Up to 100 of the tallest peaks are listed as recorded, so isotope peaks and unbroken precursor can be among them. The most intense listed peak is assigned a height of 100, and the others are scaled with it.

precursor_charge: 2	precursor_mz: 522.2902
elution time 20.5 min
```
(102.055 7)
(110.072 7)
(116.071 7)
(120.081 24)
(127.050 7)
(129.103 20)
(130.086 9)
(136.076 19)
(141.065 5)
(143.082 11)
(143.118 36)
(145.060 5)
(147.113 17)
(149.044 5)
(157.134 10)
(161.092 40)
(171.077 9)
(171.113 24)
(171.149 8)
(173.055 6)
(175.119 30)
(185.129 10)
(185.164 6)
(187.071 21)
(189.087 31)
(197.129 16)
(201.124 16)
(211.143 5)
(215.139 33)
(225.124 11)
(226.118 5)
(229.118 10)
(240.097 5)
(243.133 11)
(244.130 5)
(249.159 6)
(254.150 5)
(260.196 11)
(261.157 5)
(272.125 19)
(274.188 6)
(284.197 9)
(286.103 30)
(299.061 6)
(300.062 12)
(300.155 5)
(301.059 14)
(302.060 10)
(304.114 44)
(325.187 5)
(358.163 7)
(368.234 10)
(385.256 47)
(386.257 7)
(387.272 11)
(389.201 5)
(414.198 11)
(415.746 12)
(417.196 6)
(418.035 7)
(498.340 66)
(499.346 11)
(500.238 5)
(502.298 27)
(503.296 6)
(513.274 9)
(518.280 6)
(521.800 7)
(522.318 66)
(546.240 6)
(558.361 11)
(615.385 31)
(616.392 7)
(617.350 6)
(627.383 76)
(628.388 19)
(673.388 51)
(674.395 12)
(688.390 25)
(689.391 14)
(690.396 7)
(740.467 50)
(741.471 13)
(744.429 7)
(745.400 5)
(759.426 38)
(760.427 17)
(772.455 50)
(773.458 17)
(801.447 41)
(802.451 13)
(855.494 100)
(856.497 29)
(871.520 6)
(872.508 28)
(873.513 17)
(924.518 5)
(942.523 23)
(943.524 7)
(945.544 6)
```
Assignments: 175.12 y1, 385.26 y3, 498.34 y4, 627.38 y5, 740.47 y6, 855.49 y7, 942.52 y8, 189.09 b2, 304.11 b3, 417.20 b4, 546.24 b5, 368.23 y3-NH3, 924.52 y8-H2O, 171.08 b2-H2O, 286.10 b3-H2O, 161.09 a2, 389.20 a4, 358.16 int. DLE, 102.06 E immonium, 386.26 y3 iso1, 499.35 y4 iso1, 628.39 y5 iso1, 741.47 y6 iso1, 856.50 y7 iso1, 943.52 y8 iso1
Best hit: TSDLELPLR
Reliability: high, 99%
PTMs: none
Formula: C45H78N12O16
Monoisotopic mass: 1042.5659 Da
Error: -0.0 ppm
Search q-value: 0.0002
Source protein: Crossover junction endodeoxyribonuclease RuvC (ruvC, Q9KR00)
Position in protein: 36-44
Likely co-fragmented peptide: AVIAAVEELK, charge 2, m/z 521.81; its peaks: 147.11 y1, 171.11 b2, 260.20 y2, 284.20 b3, 518.28 y4, 617.35 y5, 688.39 y6, 759.43 y7, 872.51 y8

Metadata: Species sampled: Vibrio cholerae O1 biovar El Tor str. N16961. Proteins were digested with trypsin. Tandem mass spectra were obtained on Orbitrap Fusion Lumos.